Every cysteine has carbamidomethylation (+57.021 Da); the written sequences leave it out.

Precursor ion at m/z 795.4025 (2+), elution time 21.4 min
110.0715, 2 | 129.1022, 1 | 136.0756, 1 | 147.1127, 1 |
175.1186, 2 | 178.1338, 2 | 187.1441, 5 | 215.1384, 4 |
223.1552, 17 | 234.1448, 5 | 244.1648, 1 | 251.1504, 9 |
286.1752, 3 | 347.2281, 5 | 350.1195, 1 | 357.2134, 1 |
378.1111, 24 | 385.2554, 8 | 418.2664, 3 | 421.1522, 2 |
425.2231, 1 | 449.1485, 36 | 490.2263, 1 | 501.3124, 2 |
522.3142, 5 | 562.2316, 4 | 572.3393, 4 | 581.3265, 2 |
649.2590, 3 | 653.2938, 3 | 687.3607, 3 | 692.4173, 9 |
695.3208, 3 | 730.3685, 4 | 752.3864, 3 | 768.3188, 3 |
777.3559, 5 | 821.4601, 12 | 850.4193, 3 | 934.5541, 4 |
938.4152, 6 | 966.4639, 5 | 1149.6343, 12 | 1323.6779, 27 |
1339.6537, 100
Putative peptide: HIPSTGFYDAVASPK - very strong
Mods: none; Formula: C73H108N18O22; Theoretical neutral mass: 1588.7886 Da; Precursor mass error: +1.2 ppm; Share of listed intensity explained: 41%; Backbone bonds with an ion: 6 of 14; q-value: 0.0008; Source protein: Phosphate acetyltransferase (PPAR00522_LOCUS16379, A0A7S0VCB8); Location: 65-79; Observed mass: 1588.790 Da; Residues the ladder does not order: H1-I2, P3-F7, A10-S13
Annotated peaks: 1339.6537 [y13], 223.1552 [a2], 251.1504 [b2], 572.3393 [y6], 653.2938 [int. PSTGFY], 687.3607 [y7], 850.4193 [y8], 110.0715 [Imm-H], 129.1022 [y1-H2O], 244.1648 [y2], 147.1127 [y1], 136.0756 [Imm-Y], 490.2263 [int. PSTGF]

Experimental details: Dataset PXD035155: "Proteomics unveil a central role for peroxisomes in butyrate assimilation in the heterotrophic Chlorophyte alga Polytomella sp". Sampled organism(s): Polytomella sp. SAG 198.80. Conditions of this sample: strain: SAG 198.80; material: cells; medium: HBP medium with butyrate (1 gC/L); time: exponential growth phase. The sample was digested using trypsin. The instrument used was Q Exactive HF.